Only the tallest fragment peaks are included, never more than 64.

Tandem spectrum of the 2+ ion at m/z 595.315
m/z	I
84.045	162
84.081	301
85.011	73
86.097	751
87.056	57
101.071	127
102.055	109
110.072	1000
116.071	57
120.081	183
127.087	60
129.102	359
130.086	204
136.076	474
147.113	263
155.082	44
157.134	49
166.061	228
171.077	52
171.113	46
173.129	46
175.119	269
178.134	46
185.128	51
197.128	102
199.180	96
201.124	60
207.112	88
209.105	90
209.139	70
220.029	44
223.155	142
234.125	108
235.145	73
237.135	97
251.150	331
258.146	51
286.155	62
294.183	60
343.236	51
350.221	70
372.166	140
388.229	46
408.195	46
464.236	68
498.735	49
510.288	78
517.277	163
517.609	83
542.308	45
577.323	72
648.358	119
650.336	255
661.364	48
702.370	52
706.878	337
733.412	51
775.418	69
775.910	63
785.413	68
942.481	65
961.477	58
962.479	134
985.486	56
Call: [Carbamidomethyl]-DGNLKDFPVK, doubtful, 20%; or D[Carbamidomethyl]GNLKDFPVK, doubtful, 5%; or something else, leaning, 75%
Fragment matches under the best match:
| m/z | ion |
|---|---|
| 84.08 | Imm-K-NH3 |
| 86.10 | Imm-L/I |
| 87.06 | Imm-N |
| 120.08 | Imm-F |
| 129.10 | y_1-H2O |
| 130.09 | y_1-NH3 |
| 147.11 | y_1 |
| 343.24 | y_3 |
| 733.41 | y_6 |

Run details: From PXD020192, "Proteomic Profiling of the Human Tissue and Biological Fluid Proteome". Sample organism: Homo sapiens. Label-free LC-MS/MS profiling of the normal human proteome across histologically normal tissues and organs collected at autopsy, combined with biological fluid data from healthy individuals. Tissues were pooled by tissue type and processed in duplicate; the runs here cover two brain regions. Sample details: material: medulla oblongata; clinical group: normal. Protein digestion was performed with trypsin. Fragmentation was carried out by HCD, with Q Exactive HF as the instrument.